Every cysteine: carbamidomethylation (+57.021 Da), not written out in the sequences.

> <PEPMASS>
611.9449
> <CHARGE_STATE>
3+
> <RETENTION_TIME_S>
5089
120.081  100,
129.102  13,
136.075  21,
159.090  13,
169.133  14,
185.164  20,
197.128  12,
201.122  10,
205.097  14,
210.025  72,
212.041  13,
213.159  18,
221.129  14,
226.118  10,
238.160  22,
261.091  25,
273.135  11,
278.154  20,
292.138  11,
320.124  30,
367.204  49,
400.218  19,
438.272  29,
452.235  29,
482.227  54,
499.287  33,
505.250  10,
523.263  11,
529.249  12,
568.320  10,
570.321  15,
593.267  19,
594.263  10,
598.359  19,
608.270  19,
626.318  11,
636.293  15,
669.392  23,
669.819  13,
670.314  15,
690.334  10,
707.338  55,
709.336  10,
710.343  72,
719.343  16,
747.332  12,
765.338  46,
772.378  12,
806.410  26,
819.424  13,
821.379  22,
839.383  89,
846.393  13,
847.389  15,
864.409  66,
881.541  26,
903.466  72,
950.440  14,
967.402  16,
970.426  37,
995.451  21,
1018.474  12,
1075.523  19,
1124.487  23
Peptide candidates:
1) K[Label:2H(4)]NEEMEVMEVEDEGR[Label:13C(6)] (confidence 0.99)
Modified residues: a SILAC label on K1 and a heavy SILAC label on R15
Molecular formula: C66[13C]6H114[2H]4N20O31S2
Precursor error: -2.0 ppm
Intensity explained: 37%
Bond coverage: 9 of 14
Source protein: Microfibrillar-associated protein 1 (MFAP1, P55081)
Protein positions: 160-174
Species: Homo sapiens
Stretches of unproven order: K1-E4, V10-E11, G14-R15
Matched peaks: 238.160 -> y2 | 367.204 -> y3 | 482.227 -> y4 | 710.343 -> y6 | 839.383 -> y7 | 970.426 -> y8 | 505.250 -> b4 | 636.293 -> b5 | 765.338 -> b6 | 864.409 -> b7 | 995.451 -> b8 | 1124.487 -> b9 | 593.267 -> y5-H2O | 821.379 -> y7-H2O | 747.332 -> b6-H2O | 846.393 -> b7-H2O | 847.389 -> b7-NH3

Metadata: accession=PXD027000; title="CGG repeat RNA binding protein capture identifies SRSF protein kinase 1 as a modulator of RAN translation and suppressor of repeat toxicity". Taxon: Homo sapiens. Conditions of this sample: strain: HEK293T; material: cells; extract: FLAG pull-down of PP7-tagged RNA. Proteins were proteolysed with trypsin. Acquisition details: instrument Orbitrap Fusion, fragmentation HCD.